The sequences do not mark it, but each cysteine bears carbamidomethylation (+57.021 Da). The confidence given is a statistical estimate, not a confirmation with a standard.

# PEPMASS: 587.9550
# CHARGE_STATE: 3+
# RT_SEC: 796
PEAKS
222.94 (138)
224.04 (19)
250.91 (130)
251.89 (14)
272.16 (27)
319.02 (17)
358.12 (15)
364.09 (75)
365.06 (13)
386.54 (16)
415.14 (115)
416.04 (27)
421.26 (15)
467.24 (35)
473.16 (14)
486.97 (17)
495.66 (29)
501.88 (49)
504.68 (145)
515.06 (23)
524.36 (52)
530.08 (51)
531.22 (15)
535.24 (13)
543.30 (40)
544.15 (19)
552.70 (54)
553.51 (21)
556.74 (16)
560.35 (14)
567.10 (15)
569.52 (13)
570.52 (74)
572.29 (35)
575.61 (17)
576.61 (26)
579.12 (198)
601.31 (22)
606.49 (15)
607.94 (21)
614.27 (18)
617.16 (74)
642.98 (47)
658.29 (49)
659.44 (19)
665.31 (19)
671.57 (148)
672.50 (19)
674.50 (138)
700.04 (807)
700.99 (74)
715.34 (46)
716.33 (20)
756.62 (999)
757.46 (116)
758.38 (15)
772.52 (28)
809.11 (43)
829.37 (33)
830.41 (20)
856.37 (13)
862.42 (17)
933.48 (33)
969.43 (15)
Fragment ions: -
Call: no reliable match

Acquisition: The sample was prepared from Mus musculus. Sample details: material: brain cortex; time: embryonic day 18. enzyme=trypsin. MS/MS on Orbitrap Exploris 480, fragmentation by CID. Expect fragment mass errors of up to 0.5 m/z.